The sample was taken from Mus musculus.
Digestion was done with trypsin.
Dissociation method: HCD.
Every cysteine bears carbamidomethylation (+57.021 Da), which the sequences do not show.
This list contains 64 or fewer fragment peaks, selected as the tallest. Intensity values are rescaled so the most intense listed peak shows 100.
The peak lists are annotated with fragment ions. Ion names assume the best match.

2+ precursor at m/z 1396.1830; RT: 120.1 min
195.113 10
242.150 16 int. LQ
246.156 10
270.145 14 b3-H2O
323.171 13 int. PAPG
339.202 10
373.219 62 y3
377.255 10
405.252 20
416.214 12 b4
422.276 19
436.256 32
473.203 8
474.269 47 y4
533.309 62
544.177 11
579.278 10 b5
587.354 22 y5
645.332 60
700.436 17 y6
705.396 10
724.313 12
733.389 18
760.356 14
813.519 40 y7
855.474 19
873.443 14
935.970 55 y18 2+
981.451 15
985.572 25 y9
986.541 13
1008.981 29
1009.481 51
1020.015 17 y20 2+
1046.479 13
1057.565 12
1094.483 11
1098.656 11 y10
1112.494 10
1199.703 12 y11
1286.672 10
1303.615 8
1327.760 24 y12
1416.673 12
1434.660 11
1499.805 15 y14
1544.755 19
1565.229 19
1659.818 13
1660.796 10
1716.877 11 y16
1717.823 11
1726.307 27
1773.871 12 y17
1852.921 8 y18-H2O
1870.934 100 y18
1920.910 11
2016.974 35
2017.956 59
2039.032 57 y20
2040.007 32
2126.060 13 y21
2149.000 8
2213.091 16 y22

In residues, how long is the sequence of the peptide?
27 residues.

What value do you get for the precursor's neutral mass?
2790.351 Da; that is (m/z − 1.00728) times 2.

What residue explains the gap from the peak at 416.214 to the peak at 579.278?
The residue matching the gap of 163.064 is tyrosine (Y), residue mass 163.063.

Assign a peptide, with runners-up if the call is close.
SSLQYSSPAPGGCGDQTLGDLLLTPTR
Chance of being right: 0.99

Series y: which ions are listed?
y3, y4, y5, y6, y7, y9, y10, y11, y12, y14, y16, y17, y18, y20, y21 and y22.

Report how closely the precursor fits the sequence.
Using the theoretical m/z of 1396.1820, one obtains an error of +0.7 ppm.